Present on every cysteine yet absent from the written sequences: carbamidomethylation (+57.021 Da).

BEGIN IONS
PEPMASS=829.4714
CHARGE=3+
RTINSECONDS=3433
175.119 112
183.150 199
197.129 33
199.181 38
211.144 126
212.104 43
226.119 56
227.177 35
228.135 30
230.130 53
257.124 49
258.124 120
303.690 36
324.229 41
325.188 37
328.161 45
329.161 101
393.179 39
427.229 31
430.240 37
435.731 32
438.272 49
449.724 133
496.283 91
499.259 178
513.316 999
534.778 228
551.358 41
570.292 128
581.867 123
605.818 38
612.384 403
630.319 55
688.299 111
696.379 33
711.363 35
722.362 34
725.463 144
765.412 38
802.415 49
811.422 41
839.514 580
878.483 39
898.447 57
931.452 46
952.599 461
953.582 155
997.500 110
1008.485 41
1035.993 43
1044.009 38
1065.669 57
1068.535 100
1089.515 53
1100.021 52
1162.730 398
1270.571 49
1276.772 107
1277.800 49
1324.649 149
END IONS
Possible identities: {"WAASGTNPLVAAANPLLNLVPQIR": 0.99}
Mods: none | Theoretical neutral mass: 2485.3805 Da | Matched intensity: 75% | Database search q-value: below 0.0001
Fragment annotation: y_1 at 175.119; internal PL-CO at 183.150; internal VP at 197.129; internal LL-CO at 199.181; internal PL at 211.144; internal NP at 212.104; internal PQ at 226.119; internal LL at 227.177; internal LN at 228.135; a_2 at 230.130; internal AAN at 257.124; b_2 at 258.124; internal PLL at 324.229; internal NPL at 325.188; internal AAAN at 328.161; b_3 at 329.161; internal NPLL at 438.272; y_4-NH3 at 496.283; y_4 at 513.316; internal PLLNL at 551.358; y_10 2+ at 581.867; y_5 at 612.384; b_7 at 688.299; y_6 at 725.463; y_7 at 839.514; b_9 at 898.447; y_8 at 952.599; b_10 at 997.500; y_9 at 1065.669; b_11 at 1068.535; y_10 at 1162.730; y_11 at 1276.772; b_14 at 1324.649

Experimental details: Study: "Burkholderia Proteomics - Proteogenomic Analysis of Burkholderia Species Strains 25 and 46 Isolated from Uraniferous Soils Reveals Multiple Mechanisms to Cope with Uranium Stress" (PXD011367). The sample was sourced from Burkholderia sp. H5.7(2011). The sample: strain: SRS-46; genome: SAMN08567954; material: cells; treatment: untreated (no uranium); dose: 0 µM uranium; time: 1 day; medium: 4 M medium with 0.04% yeast extract. enzyme=trypsin. Data acquired on Q Exactive.